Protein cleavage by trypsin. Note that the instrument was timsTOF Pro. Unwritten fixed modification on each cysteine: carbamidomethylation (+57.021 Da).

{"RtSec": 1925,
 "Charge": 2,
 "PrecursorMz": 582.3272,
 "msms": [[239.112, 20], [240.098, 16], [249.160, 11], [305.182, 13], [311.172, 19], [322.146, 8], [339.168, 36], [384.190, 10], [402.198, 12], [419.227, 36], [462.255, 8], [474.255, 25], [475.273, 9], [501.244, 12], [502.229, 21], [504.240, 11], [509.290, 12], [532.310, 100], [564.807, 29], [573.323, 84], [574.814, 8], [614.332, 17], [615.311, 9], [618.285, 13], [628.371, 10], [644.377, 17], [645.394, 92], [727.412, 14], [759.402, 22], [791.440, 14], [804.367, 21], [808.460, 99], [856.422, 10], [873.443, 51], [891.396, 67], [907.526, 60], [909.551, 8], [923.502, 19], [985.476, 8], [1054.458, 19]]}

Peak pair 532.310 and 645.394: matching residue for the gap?
It works out to 113.084, which fits leucine or isoleucine (L/I) (residue mass 113.084).

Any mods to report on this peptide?
None to report.

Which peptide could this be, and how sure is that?
QQVYILNGTK
Estimated confidence: 0.99
Runners-up: none found

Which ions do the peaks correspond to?
305.182: y3
419.227: y4
532.310: y5
645.394: y6
808.460: y7
907.526: y8
402.198: y4-NH3
628.371: y6-NH3
509.290: y9-H2O++
239.112: b2-H2O
240.098: b2-NH3
339.168: b3-NH3
501.244: b4-H2O
502.229: b4-NH3
614.332: b5-H2O
615.311: b5-NH3
727.412: b6-H2O
573.323: precursor-H2O++

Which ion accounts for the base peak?
m/z 532.310 is labelled y5, which refers to the last 5 residues (LNGTK), charge 1+.

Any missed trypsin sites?
Zero missed sites.

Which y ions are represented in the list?
y3, y4, y5, y6, y7 and y8.